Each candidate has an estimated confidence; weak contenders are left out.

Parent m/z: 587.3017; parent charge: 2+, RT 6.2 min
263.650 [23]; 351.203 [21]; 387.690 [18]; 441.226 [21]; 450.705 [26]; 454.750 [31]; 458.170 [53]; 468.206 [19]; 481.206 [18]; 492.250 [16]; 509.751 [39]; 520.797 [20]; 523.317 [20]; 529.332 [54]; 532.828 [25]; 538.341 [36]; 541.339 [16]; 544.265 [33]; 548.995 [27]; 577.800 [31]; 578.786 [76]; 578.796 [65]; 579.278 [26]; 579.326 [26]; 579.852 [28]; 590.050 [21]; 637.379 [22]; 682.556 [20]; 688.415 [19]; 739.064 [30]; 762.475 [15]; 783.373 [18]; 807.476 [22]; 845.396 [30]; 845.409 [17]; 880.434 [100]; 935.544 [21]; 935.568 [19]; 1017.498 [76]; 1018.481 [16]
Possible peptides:
1. RHPYGYAGPR (very strong)
Molecular formula: C53H76N18O13 | Calculated mass: 1172.5839 Da | Precursor mass error: +4.2 ppm | Matched intensity: 25% | Organism: Mus musculus | Observed mass: 1172.589 Da | Stretches of unproven order: Y4-Y6, G8-R10
Assigned peaks: [(783.373, "y7"), (880.434, "y8"), (1017.498, "y9"), (387.690, "b6++"), (845.409, "b7"), (578.786, "precursor-NH3++")]

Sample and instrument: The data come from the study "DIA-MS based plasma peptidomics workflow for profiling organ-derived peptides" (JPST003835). The sample was sourced from Mus musculus. Recorded for this sample: material: liver; extract: endogenous peptide extract. The peptides under study were measured in the absence of a protease digestion step. MS used: timsTOF HT.